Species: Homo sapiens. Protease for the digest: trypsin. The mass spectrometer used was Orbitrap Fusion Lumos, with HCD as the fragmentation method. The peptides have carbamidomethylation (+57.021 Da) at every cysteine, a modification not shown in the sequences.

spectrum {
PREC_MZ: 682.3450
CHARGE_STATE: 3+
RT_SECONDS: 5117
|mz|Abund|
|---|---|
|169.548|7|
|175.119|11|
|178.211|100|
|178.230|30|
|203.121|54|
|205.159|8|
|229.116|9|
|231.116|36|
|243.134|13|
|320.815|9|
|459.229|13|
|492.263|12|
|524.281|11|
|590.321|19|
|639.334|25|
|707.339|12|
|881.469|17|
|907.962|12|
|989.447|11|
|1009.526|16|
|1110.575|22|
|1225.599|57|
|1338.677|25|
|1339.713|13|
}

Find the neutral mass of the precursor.
From (m/z − 1.00728) × 3 we get 2044.013 Da.

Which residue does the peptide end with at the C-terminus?
Arginine, i.e. R.

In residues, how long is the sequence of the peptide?
16 residues.

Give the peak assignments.
175.119 is y1, 203.121 is y3 2+, 492.263 is y4, 639.334 is y5, 881.469 is y6, 1009.526 is y7, 1110.575 is y8, 1225.599 is y9, 1338.677 is y10, 907.962 is y14 2+, 231.116 is b2, 707.339 is b6, 229.116 is int(ID), 243.134 is int(LE)

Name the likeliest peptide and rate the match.
1. VMLESFIDTQK[GG]FSVMR	99%